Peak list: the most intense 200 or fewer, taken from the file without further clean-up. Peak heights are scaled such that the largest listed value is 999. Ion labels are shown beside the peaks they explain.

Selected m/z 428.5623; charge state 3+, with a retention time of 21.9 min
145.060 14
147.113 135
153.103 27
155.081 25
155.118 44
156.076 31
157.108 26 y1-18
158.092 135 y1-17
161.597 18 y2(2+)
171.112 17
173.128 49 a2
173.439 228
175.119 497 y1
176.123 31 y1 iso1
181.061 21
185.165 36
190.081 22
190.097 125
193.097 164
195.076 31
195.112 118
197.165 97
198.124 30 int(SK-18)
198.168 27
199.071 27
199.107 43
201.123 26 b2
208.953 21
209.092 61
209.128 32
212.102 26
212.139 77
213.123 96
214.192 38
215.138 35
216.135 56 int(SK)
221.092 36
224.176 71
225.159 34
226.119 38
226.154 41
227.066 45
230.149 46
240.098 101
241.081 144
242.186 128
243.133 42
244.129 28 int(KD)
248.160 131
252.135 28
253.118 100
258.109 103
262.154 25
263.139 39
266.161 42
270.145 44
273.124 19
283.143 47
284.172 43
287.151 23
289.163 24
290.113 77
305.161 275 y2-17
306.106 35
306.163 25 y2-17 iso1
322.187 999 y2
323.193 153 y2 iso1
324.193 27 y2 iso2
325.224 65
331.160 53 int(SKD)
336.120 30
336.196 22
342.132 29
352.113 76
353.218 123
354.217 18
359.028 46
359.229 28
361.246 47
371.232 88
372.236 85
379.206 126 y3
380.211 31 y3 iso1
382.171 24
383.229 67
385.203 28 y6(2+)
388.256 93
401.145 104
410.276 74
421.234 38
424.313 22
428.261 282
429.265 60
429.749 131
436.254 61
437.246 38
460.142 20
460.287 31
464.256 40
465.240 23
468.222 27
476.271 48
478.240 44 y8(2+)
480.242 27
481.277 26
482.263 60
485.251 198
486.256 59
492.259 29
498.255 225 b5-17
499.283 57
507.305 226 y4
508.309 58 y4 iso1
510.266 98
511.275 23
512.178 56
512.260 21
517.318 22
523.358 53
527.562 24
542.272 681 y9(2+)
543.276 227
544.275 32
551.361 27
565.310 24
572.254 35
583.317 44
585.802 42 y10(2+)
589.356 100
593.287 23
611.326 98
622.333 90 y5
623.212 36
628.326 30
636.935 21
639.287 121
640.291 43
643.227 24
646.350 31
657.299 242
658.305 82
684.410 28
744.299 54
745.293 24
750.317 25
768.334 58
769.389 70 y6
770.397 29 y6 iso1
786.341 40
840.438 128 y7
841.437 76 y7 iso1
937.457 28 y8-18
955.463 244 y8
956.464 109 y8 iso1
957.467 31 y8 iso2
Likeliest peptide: ISKDAFDKGFR, probability 99%
Mods: none
Chemical formula: C58H90N16O17
Theoretical neutral mass: 1282.6670 Da
Precursor error: -1.5 ppm
Backbone bonds with an ion: 10 of 10
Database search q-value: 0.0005
Probable second peptide in the scan: KIEQEDGYFR (3+), giving b2 = 242.186; y3 = 485.251; b5 = 628.326; y5 = 657.299; y6 = 786.341

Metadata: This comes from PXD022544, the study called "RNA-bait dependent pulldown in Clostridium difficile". The sample under study is from Clostridioides difficile 630. RNA-binding proteins of Clostridium difficile strain 630 were captured from cell lysate with biotinylated bait RNAs on streptavidin beads and identified by mass spectrometry. Bait RNAs coupled to adaptor-biotin streptavidin Dynabeads M-270; lysate applied, washed, eluted with LDS sample buffer; LC-MS/MS on Orbitrap Fusion. Sample details: strain: 630; material: cell lysate; extract: RNA-bait pull-down eluate (streptavidin beads). The proteins had been digested by trypsin. Acquisition: HCD on Orbitrap Fusion.